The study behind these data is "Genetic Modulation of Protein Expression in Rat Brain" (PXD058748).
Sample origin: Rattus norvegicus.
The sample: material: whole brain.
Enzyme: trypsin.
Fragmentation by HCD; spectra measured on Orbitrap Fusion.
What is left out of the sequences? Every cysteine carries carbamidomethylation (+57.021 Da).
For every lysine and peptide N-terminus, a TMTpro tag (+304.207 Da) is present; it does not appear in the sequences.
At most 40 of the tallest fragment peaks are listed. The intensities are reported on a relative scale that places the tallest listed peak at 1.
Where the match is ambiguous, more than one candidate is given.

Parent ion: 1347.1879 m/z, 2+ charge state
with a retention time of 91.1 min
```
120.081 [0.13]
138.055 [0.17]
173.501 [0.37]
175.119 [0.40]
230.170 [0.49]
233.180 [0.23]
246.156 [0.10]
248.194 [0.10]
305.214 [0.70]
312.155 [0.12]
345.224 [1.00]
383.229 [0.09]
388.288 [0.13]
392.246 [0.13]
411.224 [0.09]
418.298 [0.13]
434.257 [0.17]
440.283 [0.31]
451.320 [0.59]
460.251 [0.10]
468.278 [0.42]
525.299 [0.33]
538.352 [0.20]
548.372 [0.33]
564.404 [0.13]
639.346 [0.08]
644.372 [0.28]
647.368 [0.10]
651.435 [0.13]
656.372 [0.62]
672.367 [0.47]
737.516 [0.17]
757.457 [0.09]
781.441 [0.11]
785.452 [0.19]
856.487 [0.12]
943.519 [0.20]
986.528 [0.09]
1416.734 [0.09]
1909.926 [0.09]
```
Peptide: YGFLGGSQYSGSLESSIPVDVAR (near certain, 99%)
Molecular formula: C114[13C]7H186N28[15N]2O39; Monoisotopic mass: 2692.3669 Da; Error: -2.1 ppm; Intensity explained: 61%; Bond coverage: 13 of 22; Source protein: TBC1 domain family, member 10b (Predicted) (Tbc1d10b, A6I9M3); Protein positions: 290-312; Taxon: Rattus norvegicus; Order taken from the database: G5-S7, Q8-Y9, S10-E14, S16-I17, P18-V19
Peak labels: y1 175.12, y2 246.16, y3 345.22, y4 460.25, y6 656.37, y8 856.49, y9 943.52, y14 1416.73, b1 468.28, b2 525.30, b3 672.37, b4 785.45, b7 986.53, y6-NH3 639.35, a1 440.28, a3 644.37, a4 757.46, internal PVD 312.16, internal PVDV 411.22, imm(F) 120.08, tag ion 305.21